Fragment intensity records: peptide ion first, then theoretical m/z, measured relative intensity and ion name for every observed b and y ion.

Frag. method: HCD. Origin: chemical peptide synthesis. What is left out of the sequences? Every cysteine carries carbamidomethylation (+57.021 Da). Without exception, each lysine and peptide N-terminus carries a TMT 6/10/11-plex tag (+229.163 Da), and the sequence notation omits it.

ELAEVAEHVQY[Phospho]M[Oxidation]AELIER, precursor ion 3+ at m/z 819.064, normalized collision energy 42
175.119, 41% y1
304.162, 13% y2
359.213, 24% b1
417.246, 11% y3
472.297, 24% b2
530.330, 19% y4
543.334, 31% b3
554.795, 41% b8^2
604.330, 10% b9^2
659.372, 8% y5
668.359, 11% b10^2
672.377, 100% b4
730.409, 15% y6
771.445, 61% b5
789.874, 7% b11^2
842.482, 56% b6
863.391, 2% b12^2
971.525, 74% b7
1108.584, 3% b8
1120.474, 2% y8

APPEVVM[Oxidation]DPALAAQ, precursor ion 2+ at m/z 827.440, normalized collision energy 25
147.076, 70% y1
218.114, 70% y2
289.151, 37% y3
301.207, 26% b1
402.235, 21% y4
570.325, 26% y6
624.355, 19% b4
685.352, 5% y7
723.424, 49% b5
822.492, 60% b6
832.387, 2% y8
969.528, 51% b7
1084.555, 100% b8
1252.645, 37% b10
1353.672, 5% y13
1365.729, 35% b11
1436.766, 26% b12
1507.803, 12% b13

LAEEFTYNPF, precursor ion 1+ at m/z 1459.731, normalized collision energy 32
263.139, 15% y2
343.254, 36% b1
414.291, 32% b2
543.334, 50% b3
672.377, 100% b4
819.445, 67% b5
920.493, 79% b6
1083.556, 29% b7
1197.599, 38% b8

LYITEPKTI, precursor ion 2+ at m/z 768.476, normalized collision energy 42
343.254, 100% b1
506.318, 77% b2
590.407, 7% y3
619.402, 29% b3
652.405, 3% b7^2
687.460, 77% y4
702.929, 1% b8^2
720.449, 19% b4
816.503, 8% y5
849.492, 19% b5
917.551, 11% y6
1030.635, 4% y7
1193.698, 4% y8

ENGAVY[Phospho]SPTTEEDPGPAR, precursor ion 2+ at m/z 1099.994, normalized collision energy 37
175.119, 4% y1
343.209, 2% y3
359.213, 6% b1
400.230, 1% y4
473.256, 4% b2
497.283, 100% y5
530.277, 4% b3
601.314, 10% b4
612.310, 1% y6
700.383, 8% b5
741.353, 1% y7
943.412, 3% b6
1030.444, 3% b7
1169.543, 2% y11
1256.575, 1% y12
1702.705, 3% b13

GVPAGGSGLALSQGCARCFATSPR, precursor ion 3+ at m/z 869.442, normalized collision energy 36
175.119, 15% y1
272.172, 6% y2
287.192, 25% b1
359.204, 4% y3
386.260, 49% b2
460.251, 2% y4
483.313, 1% b3
531.289, 2% y5
533.267, 1% y9^2
554.350, 6% b4
611.371, 1% b5
641.793, 2% y11^2
668.393, 4% b6
678.357, 4% y6
705.822, 1% y12^2
749.338, 2% y13^2
755.425, 3% b7
805.880, 1% y14^2
812.446, 19% b8
838.388, 6% y7
841.398, 3% y15^2
884.970, 2% b17^2
925.530, 7% b9
969.967, 3% y18^2
996.568, 11% b10
998.478, 3% y19^2
1026.989, 9% y20^2
1038.519, 2% b19^2
1062.507, 8% y21^2
1065.526, 3% y9
1074.038, 4% b20^2
1109.652, 4% b11
1111.034, 100% y22^2
1124.562, 4% b21^2
1160.568, 5% y23^2
1168.078, 5% b22^2
1196.684, 2% b12
1216.604, 6% b23^2

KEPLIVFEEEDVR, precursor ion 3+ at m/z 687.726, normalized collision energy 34
175.119, 11% y1
274.187, 100% y2
294.218, 2% b1^2
358.739, 30% b2^2
389.214, 3% y3
407.265, 5% b3^2
463.807, 32% b4^2
518.257, 4% y4
520.349, 42% b5^2
569.884, 34% b6^2
587.428, 2% b1
643.418, 13% b7^2
647.299, 5% y5
707.939, 17% b8^2
716.471, 4% b2
772.460, 9% b9^2
776.342, 4% y6
836.982, 4% b10^2
894.495, 43% b11^2
923.411, 10% y7
926.608, 2% b4
944.029, 2% b12^2
1022.479, 8% y8
1039.692, 3% b5
1135.563, 3% y9
1138.760, 2% b6
1345.700, 5% y11

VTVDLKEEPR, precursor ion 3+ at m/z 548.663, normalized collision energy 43
175.119, 31% y1
272.172, 100% y2
329.239, 17% b1
401.214, 6% y3
430.286, 15% b2
500.803, 18% y6^2
529.355, 5% b3
530.257, 4% y4
557.865, 13% b6^2
607.851, 2% y8^2
622.387, 17% b7^2
644.382, 33% b4
658.375, 8% y9^2
686.908, 13% b8^2
735.434, 4% b9^2
757.466, 5% b5
1000.599, 1% y6
1115.626, 2% y7
1214.694, 1% y8
1315.742, 2% y9

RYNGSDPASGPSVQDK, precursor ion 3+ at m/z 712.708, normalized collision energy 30
310.184, 1% y3^2
376.276, 10% y1
451.761, 10% y6^2
461.733, 100% b6^2
480.272, 4% y7^2
491.303, 9% y2
510.259, 3% b7^2
523.788, 2% y8^2
545.778, 5% b8^2
589.294, 5% b9^2
607.833, 5% y10^2
617.804, 9% b10^2
619.361, 19% y3
666.331, 2% b11^2
709.847, 7% b12^2
718.430, 5% y4
759.381, 5% b13^2
805.462, 4% y5
823.410, 4% b14^2
880.924, 5% b15^2
902.514, 8% y6
922.458, 13% b6
959.536, 5% y7
1046.568, 5% y8
1090.548, 4% b8
1117.605, 1% y9
1177.580, 3% b9
1214.658, 33% y10
1234.601, 6% b10

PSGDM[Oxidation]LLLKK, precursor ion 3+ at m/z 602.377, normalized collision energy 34
327.223, 4% b1
367.270, 16% y2^2
376.276, 58% y1
414.255, 11% b2
423.812, 31% y3^2
480.355, 28% y4^2
536.897, 23% y5^2
586.303, 100% b4
610.414, 73% y6^2
696.438, 8% y8^2
715.428, 25% b9^2
733.339, 11% b5
733.534, 17% y2
739.954, 7% y9^2
846.423, 12% b6
846.618, 20% y3
959.702, 7% y4

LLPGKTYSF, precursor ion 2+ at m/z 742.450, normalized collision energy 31
343.254, 45% b1
456.338, 60% b2
484.339, 7% b5^2
514.784, 9% y7^2
534.863, 7% b6^2
571.326, 5% y8^2
610.413, 1% b4
616.394, 20% b7^2
659.910, 17% b8^2
874.487, 4% y5
931.509, 6% y6
1028.561, 100% y7
1141.646, 32% y8

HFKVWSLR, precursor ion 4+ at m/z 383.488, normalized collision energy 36
175.119, 40% y1
184.118, 16% b1^2
257.652, 4% b2^2
288.203, 8% y2
291.190, 9% b3^3
367.229, 100% b1
375.235, 49% y3
436.281, 67% b3^2
485.816, 9% b4^2
509.324, 10% y6^2
514.298, 10% b2
561.314, 48% y4
582.858, 3% y7^2
660.383, 12% y5

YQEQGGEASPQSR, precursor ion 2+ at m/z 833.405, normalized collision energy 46
175.119, 78% y1
262.151, 23% y2
390.210, 4% y3
393.234, 100% b1
487.262, 57% y4
521.292, 71% b2
574.294, 18% y5
645.331, 39% y6
650.335, 57% b3
774.374, 9% y7
778.393, 30% b4
831.396, 11% y8
835.415, 21% b5
888.417, 25% y9
892.436, 34% b6
1016.476, 17% y10
1021.479, 45% b7
1092.516, 16% b8
1145.518, 10% y11
1179.548, 5% b9
1273.577, 9% y12

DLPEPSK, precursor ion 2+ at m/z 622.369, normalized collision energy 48
345.197, 100% b1
376.276, 14% y1
458.281, 14% b2
463.308, 7% y2
555.334, 4% b3
560.361, 32% y3
684.377, 5% b4
689.403, 2% y4
786.456, 5% y5
899.540, 1% y6